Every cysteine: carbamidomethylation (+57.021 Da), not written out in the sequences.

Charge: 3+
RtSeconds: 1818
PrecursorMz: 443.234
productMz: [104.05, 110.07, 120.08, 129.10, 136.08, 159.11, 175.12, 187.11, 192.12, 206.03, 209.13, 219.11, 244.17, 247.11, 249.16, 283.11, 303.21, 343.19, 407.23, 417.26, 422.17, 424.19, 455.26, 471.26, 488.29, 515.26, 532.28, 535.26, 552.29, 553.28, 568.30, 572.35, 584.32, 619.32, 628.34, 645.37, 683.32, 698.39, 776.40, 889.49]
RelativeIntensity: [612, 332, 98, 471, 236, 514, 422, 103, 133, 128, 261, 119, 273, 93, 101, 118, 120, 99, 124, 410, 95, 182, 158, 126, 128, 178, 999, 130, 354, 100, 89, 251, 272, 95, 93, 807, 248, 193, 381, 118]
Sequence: KM(+15.99)YLMLDNKR
Certainty: 99%
Other contenders: n/a
Chemical formula: C57H98N16O16S2
Cleavages seen: 7 of 9
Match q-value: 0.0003
Protein: Signal transducer and activator of transcription 1-alpha/beta (STAT1, P42224)
Position in protein: 201-210
Observed mass: 1326.680 Da
Peak assignments: y1 (175.12), y2 (303.21), y3 (417.26), y3²⁺ (209.13), y4 (532.28), y5 (645.37), y6 (776.40), y7 (889.49), b4 (552.29), b5 (683.32), y4-NH3 (515.26), y5-NH3 (628.34), b3-NH3 (422.17), b4-CH4SO (488.29), b4-NH3 (535.26), int M(+15.99)YL (424.19), immonium M (104.05), immonium Y (136.08)

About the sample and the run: Proteolysis was carried out with trypsin. How were the spectra acquired? On Q Exactive, using HCD.